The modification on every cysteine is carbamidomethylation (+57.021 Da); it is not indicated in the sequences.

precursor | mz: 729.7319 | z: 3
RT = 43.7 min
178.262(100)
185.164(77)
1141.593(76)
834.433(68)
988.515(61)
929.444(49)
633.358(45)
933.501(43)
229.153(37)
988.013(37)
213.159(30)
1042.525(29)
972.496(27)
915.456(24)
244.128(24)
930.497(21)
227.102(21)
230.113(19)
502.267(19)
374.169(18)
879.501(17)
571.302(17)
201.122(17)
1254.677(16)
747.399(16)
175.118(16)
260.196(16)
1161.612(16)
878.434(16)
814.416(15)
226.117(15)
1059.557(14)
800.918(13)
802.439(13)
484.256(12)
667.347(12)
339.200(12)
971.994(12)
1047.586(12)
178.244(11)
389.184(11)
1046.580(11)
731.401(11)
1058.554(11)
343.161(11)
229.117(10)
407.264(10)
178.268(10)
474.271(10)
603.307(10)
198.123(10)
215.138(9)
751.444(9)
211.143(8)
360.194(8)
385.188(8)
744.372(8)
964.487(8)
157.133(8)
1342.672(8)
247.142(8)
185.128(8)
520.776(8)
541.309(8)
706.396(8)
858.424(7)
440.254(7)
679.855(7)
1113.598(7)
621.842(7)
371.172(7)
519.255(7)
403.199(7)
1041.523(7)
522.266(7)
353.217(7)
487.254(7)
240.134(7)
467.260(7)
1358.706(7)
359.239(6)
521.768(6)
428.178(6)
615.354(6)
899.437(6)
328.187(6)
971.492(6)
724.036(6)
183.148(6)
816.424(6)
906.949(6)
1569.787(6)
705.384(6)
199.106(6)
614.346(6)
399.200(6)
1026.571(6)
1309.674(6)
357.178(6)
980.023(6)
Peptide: unknown
Measured neutral mass: 2186.174 Da

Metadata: The proteins were cleaved with trypsin. Instrument = Orbitrap Fusion Lumos; fragmentation = HCD.